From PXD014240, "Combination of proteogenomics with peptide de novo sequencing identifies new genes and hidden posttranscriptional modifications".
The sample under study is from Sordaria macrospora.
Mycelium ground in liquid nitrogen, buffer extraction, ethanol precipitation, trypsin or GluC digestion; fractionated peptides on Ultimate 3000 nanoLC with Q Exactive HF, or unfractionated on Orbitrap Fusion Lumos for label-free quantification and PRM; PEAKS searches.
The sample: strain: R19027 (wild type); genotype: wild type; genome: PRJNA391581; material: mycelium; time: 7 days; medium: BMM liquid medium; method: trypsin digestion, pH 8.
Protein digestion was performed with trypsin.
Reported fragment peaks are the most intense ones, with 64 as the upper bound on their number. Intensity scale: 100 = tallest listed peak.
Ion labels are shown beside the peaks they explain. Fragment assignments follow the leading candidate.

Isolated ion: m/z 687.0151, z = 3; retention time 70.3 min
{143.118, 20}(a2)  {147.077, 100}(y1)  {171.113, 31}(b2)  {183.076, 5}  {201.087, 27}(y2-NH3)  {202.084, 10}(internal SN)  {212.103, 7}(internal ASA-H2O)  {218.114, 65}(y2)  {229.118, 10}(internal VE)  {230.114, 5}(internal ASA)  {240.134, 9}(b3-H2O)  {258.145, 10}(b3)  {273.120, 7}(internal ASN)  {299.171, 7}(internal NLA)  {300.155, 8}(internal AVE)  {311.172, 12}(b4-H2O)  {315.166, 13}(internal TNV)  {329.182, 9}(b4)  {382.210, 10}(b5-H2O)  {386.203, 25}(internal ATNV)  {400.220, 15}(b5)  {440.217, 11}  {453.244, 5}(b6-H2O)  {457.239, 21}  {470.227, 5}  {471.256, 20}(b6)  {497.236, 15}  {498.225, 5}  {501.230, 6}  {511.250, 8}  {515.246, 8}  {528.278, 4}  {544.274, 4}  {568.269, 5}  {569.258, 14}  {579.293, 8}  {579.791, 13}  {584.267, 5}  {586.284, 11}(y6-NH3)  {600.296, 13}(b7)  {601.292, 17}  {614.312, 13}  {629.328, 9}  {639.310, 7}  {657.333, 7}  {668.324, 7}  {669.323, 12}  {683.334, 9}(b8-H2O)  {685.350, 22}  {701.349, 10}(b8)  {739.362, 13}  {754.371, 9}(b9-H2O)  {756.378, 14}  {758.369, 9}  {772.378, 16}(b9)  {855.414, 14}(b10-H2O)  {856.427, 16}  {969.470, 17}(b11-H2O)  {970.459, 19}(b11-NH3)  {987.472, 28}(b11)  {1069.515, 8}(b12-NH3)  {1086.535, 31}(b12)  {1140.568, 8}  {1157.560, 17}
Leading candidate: VASAAAETATNVAVEASNLAAQ, probability 99%
Molecular formula: C85H143N25O34 | Calculated mass: 2058.0229 Da | Precursor mass error: +0.3 ppm | Share of listed intensity explained: 66% | Cleavages seen: 12 of 21 | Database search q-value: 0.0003 | Protein: Uncharacterized protein (SMACR_05340, A0A8S8ZSR6) | Protein positions: 7-28 | Protein's organism: Sordaria macrospora | Observed mass: 2058.023 Da | Specificity: one end was not made by the enzyme | Stretches of unproven order: V1-A2, T10-N11, A13-A20